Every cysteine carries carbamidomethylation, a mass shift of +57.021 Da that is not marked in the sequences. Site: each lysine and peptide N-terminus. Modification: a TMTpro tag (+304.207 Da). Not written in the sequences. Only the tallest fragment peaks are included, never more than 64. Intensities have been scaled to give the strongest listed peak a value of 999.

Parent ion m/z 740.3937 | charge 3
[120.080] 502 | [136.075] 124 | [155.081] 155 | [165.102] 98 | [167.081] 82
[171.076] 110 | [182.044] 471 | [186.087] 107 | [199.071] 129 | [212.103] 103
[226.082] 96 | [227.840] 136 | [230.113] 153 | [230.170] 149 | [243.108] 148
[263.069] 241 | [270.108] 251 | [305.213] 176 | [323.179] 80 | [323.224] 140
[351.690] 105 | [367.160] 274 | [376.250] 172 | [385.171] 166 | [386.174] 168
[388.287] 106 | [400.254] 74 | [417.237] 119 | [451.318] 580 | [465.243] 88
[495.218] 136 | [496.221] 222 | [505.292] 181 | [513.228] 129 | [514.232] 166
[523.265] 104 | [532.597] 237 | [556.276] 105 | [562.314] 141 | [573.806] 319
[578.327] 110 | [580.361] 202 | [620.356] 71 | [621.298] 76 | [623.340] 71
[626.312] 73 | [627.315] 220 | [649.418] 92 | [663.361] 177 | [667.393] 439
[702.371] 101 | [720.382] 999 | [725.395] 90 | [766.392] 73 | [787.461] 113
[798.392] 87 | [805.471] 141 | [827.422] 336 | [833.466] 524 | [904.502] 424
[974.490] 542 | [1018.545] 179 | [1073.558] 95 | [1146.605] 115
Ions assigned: 451.32 = y1; 580.36 = y2; 667.39 = y3; 827.42 = y4; 974.49 = y5; 1073.56 = y6; 376.25 = b1; 505.29 = b2; 562.31 = b3; 663.36 = b4; 720.38 = b5; 833.47 = b6; 904.50 = b7; 1018.55 = b8; 1146.61 = b9; 702.37 = b5-H2O; 805.47 = a6; 186.09 = AN internal; 243.11 = NQ internal; 120.08 = imm(F); 305.21 = tag ion
Best candidate: AEGTGLANQVFCSEK
Posterior probability: 99%
Mods: only the fixed ones
Elemental formula: C83[13C]14H157N21[15N]4O31S
Calculated monoisotopic mass: 2218.1549 Da
Cleavages seen: 14 of 14
Protein: Isoform 2 of Protein bicaudal D homolog 2 (BICD2, Q8TD16-2)
Residues: 835-849
Precursor neutral mass: 2218.159 Da
Order not shown by the fragments: none

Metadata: Source species: Homo sapiens. Sample conditions: method: TMTpro 18-plex, Orbitrap HCD MS2. The peptides come from proteins digested with trypsin. The data were collected using HCD fragmentation.